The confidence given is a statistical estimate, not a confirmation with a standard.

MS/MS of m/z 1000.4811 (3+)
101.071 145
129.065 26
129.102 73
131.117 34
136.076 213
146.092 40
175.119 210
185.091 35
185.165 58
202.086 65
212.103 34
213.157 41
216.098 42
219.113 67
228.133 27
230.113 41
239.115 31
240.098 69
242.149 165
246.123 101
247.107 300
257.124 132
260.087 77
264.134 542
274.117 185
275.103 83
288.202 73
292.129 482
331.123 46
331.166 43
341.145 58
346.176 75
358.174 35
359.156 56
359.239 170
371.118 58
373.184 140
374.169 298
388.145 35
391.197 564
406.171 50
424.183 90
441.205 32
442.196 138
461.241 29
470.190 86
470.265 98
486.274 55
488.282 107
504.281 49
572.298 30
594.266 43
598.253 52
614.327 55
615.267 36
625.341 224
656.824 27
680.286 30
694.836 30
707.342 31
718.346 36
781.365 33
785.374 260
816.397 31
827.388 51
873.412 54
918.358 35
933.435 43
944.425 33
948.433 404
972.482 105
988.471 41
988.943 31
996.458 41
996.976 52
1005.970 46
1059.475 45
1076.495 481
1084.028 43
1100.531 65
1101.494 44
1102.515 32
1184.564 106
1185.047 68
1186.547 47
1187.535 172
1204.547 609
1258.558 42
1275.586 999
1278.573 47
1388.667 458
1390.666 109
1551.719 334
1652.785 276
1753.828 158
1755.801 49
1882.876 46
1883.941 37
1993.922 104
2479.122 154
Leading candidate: QYVLQSDGVQQTTYLAQQYC[+57.0215]HEAIR
Conf.: high, 99%
Competing matches: none close
Modified residues: carbamidomethylation on C20 | Chemical formula: C130H199N37O43S | Explained intensity: 78% | Backbone bonds with an ion: 18 of 24 | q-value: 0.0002
Annotated peaks: 101.07: a1, 136.08: immonium Y, 175.12: y1, 185.17: int VL-CO, 212.10: int QT-H2O, 213.16: int VL, 216.10: int QS, 228.13: int VQ, 230.11: int QT, 242.15: int LQ, 257.12: int QQ, 260.09: int SDG, 264.13: a2, 274.12: b2-H2O, 275.10: b2-NH3, 288.20: y2, 292.13: b2, 331.12: int QSD, 358.17: int QQT, 359.16: int SDGV, 359.24: y3, 373.18: b3-H2O, 374.17: b3-NH3, 388.15: int QSDG, 391.20: b3, 470.27: y4-H2O, 486.27: b4-H2O, 488.28: y4, 504.28: b4, 594.27: y9-NH3^2, 614.33: b5-H2O, 625.34: y5, 694.84: y11^2, 785.37: y6, 816.40: b7-H2O, 873.41: b8-H2O, 948.43: y7, 972.48: b9-H2O, 996.46: y16-H2O^2, 996.98: y16-NH3^2, 1059.48: y8-NH3, 1076.50: y8, 1100.53: b10-H2O, 1184.56: y20^2, 1186.55: y9-H2O, 1187.54: y9-NH3, 1204.55: y9, 1258.56: y10-NH3, 1275.59: y10, 1388.67: y11, 1551.72: y12, 1652.79: y13, 1753.83: y14, 2479.12: y21-NH3

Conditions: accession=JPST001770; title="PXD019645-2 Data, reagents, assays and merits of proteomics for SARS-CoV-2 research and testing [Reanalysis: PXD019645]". Enzyme: trypsin. Instrument used: Orbitrap Fusion Lumos.